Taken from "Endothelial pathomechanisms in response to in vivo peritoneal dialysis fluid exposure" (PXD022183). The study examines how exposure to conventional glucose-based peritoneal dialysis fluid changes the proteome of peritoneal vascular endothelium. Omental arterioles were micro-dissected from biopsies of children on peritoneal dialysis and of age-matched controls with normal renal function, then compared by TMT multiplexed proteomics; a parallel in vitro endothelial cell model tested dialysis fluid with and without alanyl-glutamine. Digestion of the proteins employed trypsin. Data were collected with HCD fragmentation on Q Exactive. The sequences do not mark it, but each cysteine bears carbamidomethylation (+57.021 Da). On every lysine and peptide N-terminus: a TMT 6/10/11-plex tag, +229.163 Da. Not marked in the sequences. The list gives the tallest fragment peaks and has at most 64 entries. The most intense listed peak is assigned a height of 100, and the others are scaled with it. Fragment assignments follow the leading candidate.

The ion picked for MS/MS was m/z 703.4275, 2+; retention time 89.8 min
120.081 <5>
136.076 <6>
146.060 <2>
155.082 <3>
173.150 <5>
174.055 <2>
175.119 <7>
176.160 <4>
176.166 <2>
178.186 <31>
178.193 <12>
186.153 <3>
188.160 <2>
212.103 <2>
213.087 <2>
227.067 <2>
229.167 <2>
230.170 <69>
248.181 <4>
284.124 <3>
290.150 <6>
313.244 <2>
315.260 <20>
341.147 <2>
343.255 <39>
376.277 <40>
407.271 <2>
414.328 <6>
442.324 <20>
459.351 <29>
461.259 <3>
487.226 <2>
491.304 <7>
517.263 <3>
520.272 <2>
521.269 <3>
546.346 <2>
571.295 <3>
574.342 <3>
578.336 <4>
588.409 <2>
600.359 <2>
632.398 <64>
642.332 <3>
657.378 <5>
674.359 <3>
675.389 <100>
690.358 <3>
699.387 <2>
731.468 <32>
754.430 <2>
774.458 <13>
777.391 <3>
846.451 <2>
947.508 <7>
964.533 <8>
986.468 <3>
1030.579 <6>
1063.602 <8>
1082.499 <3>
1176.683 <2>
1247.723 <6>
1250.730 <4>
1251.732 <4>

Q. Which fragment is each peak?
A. 230.170 intact tag | 290.150 internal VW(kyn) | 315.260 a1 | 343.255 b1 | 376.277 y1 | 414.328 a2 | 442.324 b2 | 491.304 y2 | 578.336 y3 | 632.398 b3 | 657.378 y4-H2O | 675.389 y4 | 731.468 b4 | 774.458 y5 | 947.508 y6-NH3 | 964.533 y6 | 1030.579 b7 | 1063.602 y7

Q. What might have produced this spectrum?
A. LVW(kyn)VPSDK (very likely, 90%)

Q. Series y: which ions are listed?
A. y1, y2, y3, y4, y5, y6 and y7.

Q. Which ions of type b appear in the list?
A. b1, b2, b3, b4 and b7.

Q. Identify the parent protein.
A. Myosin-9 (MYH9, P35579), residues 31 to 38.

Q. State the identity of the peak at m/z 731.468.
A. m/z: 731.468 | Ion: b4 | Description: the first 4 residues (LVWV), charge 1+